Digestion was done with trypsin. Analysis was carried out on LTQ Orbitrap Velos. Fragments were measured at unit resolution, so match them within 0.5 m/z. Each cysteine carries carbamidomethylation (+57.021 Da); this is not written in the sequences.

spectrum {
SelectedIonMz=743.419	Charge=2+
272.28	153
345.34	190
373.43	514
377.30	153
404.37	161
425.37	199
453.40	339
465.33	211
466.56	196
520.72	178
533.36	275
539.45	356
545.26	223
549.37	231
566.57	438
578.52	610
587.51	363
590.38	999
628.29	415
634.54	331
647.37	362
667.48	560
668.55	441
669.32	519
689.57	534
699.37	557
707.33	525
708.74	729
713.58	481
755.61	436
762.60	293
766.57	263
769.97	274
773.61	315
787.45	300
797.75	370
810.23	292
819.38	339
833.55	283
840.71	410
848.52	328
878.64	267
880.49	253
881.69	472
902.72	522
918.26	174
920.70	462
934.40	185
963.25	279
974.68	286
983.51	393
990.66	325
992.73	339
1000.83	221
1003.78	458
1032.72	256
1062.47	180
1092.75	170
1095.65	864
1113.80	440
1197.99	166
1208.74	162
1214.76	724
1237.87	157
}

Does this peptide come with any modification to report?
Yes. The peptide carries the following: cyclisation to pyroglutamate on the N-terminus.

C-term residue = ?
It is arginine (R).

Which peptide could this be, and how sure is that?
(-17.03)-QLDLLFSVTLTPR
Confidence in the match: firm

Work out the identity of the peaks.
| m/z | ion |
|---|---|
| 1214.76 | b(11) |
| 373.43 | y(3) |
| 713.58 | b(6) |
| 881.69 | b(8)-H2O |
| 920.70 | y(8) |
| 1113.80 | b(10) |
| 566.57 | b(5) |
| 587.51 | y(5) |
| 453.40 | b(4) |
| 773.61 | y(7) |
| 549.37 | b(5)-NH3 |
| 1000.83 | b(9) |
| 425.37 | a(4) |
| 272.28 | y(2) |

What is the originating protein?
CUB domain-containing protein 1 (CDCP1, Q9H5V8), residues 650 to 662.